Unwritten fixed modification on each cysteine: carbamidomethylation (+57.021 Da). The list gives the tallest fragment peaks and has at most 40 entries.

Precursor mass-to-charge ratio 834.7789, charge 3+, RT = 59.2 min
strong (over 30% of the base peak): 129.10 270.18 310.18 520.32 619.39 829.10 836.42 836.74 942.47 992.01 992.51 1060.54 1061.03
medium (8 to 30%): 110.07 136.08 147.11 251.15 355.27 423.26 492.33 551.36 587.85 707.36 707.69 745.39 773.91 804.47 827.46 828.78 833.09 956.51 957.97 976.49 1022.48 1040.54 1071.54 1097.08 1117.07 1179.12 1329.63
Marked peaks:
mz,ion
1061.03,y17 2+ 13C
310.18,y2
129.10,y1-H2O
270.18,b3
619.39,b6
992.51,y16 2+ 13C
942.47,y15 2+
1060.54,y17 2+
520.32,b5
829.10,p-NH3 3+
992.01,y16 2+
147.11,y1
110.07,imm. H
1097.08,b19 2+
492.33,a5
1071.54,y8
956.51,y7
587.85,b11 2+
773.91,b14 2+
136.08,imm. Y
828.78,p-H2O 3+
423.26,y3
976.49,b17 2+
251.15,internal LH
551.36,y4
827.46,y6
804.47,b8
1040.54,b18 2+
1117.07,y18 2+
Assignment: LGVLHVGQKLEEQDEFEKIYK, almost certain, 99%
Mass error: -0.7 ppm
Backbone bonds with an ion: 13 of 20
From protein: Phosphatidylinositol-3-phosphatase SAC1 (SACM1L, Q9NTJ5)
Taxon: Homo sapiens
Measured neutral mass: 2501.315 Da
Residues whose order the peaks leave open: L1-V3, G7-Q8, K9-E11, E12-Q13, F16-E17

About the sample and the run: Taxonomy: Homo sapiens. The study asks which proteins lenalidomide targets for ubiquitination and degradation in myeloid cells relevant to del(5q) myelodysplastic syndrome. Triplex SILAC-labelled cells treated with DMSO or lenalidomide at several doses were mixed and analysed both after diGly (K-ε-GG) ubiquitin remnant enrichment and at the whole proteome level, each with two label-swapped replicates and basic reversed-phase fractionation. The digestion used trypsin. The fragmentation method was HCD.